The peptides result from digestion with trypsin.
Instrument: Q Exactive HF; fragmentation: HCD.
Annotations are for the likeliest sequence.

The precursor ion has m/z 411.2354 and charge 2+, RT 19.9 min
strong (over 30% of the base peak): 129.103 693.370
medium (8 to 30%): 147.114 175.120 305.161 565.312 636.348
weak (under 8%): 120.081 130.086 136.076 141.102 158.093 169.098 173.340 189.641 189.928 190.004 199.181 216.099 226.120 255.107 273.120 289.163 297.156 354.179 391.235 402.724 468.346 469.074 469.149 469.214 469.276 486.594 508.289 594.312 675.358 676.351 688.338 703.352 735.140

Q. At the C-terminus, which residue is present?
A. Arginine [R].

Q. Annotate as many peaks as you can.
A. 175.120 is y(1) +R, 508.289 is y(4) +SVF, 565.312 is y(5) +G, 636.348 is y(6) +A, 693.370 is y(7) +G, 158.093 is y(1)-NH3, 305.161 is y(2)-NH3, 675.358 is y(7)-H2O, 169.098 is b(2)-NH3, 297.156 is b(4)-NH3, 402.724 is prec-NH3^2, 216.099 is AGS internal, 273.120 is GAGS internal, 120.081 is immonium F

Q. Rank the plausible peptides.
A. KGAGSVFR
Certainty: 99%
Alternatives: nothing close

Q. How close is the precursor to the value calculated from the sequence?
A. Theoretical m/z = 411.2350, thus error = +0.9 ppm.

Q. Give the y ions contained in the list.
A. y1, y4, y5, y6 and y7.